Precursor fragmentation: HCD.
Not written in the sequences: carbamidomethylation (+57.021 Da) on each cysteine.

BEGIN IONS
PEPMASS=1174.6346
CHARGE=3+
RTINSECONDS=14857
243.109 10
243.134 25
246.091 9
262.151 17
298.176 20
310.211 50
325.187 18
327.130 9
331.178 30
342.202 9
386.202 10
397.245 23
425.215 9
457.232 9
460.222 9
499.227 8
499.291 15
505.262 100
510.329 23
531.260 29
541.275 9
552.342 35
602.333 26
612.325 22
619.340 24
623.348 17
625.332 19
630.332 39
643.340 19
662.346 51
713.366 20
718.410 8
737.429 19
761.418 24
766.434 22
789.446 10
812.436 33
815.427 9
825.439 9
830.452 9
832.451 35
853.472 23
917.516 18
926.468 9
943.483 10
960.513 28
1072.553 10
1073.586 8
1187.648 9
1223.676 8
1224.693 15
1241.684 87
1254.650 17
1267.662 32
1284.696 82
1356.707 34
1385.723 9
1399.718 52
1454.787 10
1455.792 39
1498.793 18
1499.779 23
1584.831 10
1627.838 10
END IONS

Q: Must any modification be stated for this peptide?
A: Yes. The peptide carries the following: citrullination on R29.

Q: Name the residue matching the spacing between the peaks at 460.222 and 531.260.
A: The difference is 71.038, which corresponds to alanine (A), residue mass 71.037.

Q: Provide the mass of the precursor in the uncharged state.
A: 3520.882 Da; that is (m/z − 1.00728) times 3.

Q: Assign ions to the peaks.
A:
* 243.11 = int. NQ
* 243.13 = int. LE
* 246.09 = b3
* 298.18 = int. LSP
* 310.21 = int. PLV
* 325.19 = int. PNI
* 327.13 = int. DPN
* 342.20 = int. VLE
* 386.20 = y3-H2O
* 397.25 = int. SPLV
* 457.23 = int. LEVD
* 460.22 = b5
* 505.26 = y4
* 531.26 = b6
* 552.34 = int. PLVLE
* 602.33 = a7
* 612.33 = b7-H2O
* 630.33 = b7
* 662.35 = y5
* 713.37 = b8-H2O
* 761.42 = y6
* 812.44 = b9-H2O
* 815.43 = y7-NH3
* 830.45 = b9
* 832.45 = y7
* 926.47 = b10-H2O
* 943.48 = y8-NH3
* 960.51 = y8
* 1072.55 = b11
* 1073.59 = y9
* 1187.65 = y10
* 1254.65 = b13-H2O
* 1267.66 = y11-NH3
* 1284.70 = y11
* 1399.72 = y12
* 1454.79 = b15-H2O
* 1498.79 = y13
* 1627.84 = y14

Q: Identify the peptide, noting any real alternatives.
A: MGGITAVTVNQSLLSPLVLEVDPNIQAVR(+0.98)TQEK
Certainty: 0.98

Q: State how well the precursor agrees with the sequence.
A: Calculated m/z: 1174.6343; error: +0.3 ppm.

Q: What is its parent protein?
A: Keratin, type II cytoskeletal 8 (KRT8, P05787), residues 60 to 92.

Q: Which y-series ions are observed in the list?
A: y4, y5, y6, y7, y8, y9, y10, y11, y12, y13 and y14.